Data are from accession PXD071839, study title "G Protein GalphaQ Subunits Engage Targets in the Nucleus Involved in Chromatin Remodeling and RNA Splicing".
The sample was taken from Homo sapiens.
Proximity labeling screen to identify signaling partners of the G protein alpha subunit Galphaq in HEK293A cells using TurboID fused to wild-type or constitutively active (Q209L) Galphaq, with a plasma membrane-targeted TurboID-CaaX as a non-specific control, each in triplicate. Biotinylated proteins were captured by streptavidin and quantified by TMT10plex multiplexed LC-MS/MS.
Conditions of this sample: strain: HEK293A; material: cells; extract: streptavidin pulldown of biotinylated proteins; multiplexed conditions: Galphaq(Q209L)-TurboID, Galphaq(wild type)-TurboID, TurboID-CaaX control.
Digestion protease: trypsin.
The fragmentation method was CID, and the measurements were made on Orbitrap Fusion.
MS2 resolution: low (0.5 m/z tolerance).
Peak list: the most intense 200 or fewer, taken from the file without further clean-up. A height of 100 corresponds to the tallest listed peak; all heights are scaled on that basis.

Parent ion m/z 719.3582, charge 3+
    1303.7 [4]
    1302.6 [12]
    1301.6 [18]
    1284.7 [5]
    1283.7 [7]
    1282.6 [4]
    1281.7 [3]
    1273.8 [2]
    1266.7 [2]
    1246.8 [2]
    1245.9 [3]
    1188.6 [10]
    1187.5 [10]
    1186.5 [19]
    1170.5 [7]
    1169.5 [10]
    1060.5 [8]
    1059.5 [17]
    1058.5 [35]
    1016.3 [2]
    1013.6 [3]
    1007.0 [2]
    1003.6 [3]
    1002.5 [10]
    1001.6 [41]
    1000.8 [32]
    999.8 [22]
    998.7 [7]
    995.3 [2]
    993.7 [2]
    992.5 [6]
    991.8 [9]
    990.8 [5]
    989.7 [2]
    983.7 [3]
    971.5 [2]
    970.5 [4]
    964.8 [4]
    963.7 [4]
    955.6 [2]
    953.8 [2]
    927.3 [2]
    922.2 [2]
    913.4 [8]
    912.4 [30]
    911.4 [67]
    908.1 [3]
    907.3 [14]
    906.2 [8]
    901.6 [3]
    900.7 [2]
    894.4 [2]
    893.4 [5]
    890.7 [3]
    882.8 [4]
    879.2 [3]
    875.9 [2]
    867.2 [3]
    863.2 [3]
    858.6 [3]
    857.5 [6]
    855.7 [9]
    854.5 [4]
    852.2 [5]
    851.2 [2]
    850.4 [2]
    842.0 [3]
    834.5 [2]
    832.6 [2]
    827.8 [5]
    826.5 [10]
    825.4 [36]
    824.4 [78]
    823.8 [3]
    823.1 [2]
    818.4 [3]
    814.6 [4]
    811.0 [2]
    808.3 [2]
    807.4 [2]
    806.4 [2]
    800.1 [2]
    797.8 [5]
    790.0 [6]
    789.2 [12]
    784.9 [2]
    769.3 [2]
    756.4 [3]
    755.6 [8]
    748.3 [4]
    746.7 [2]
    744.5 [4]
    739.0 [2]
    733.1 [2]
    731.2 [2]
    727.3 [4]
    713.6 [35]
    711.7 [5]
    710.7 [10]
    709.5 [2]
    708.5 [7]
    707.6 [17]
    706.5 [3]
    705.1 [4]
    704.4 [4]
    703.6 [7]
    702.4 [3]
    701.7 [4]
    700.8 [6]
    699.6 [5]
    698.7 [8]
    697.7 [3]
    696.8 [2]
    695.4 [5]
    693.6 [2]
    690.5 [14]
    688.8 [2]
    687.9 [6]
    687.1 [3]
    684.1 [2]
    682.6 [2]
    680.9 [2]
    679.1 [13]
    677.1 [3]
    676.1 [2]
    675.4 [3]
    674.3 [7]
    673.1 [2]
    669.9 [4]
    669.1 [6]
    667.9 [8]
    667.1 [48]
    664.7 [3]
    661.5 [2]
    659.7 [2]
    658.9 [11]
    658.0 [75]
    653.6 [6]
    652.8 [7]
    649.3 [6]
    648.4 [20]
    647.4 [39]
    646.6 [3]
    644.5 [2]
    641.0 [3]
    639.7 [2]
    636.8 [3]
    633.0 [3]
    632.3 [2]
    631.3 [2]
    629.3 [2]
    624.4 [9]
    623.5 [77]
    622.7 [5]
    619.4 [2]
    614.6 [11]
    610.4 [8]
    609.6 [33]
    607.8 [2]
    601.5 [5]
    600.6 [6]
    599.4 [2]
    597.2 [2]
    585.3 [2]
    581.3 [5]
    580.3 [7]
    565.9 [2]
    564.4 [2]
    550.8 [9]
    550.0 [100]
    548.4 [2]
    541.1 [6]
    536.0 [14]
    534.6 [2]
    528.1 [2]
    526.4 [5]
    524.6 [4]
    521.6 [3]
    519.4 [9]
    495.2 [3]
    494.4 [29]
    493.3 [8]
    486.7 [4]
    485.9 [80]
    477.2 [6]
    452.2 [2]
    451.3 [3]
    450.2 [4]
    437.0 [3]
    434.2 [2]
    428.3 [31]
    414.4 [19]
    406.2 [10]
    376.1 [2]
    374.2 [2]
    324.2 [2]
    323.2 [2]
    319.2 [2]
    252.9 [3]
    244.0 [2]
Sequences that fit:
1. (tmtpro)-TLQAHDQFSPFSSSSGR - 99%
PTMs: a TMTpro tag on the N-terminus
Molecular formula: C87[13C]7H143N25[15N]2O31
Calculated mass: 2155.0619 Da
Explained intensity: 52%
Protein's organism: Homo sapiens
Specificity: one end was not made by the enzyme
Stretches of unproven order: T1-L2, A4-H5, S15-G16
Assignments:
b7^2+: 550.0
b6^2+: 485.9
y8: 824.4
b8^2+: 623.5
b9-H2O^2+: 658.0
y9: 911.4
b9^2+: 667.1
b3: 647.4
y8 iso1: 825.4
prec-H2O^3+: 713.6
y10: 1058.5
b5^2+: 428.3
y9 iso1: 912.4
b3 iso1: 648.4
y11: 1186.5
y12: 1301.6
y10 iso1: 1059.5
b11^2+: 789.2
y12 iso1: 1302.6
y4: 406.2
y11 iso1: 1187.5
y11-NH3: 1169.5
b16^2+: 991.8
b2: 519.4
y5: 493.3
y14^2+: 755.6
y6: 580.3
y11-NH3 iso1: 1170.5
b6: 970.5
y7: 727.3
y3: 319.2
b6 iso1: 971.5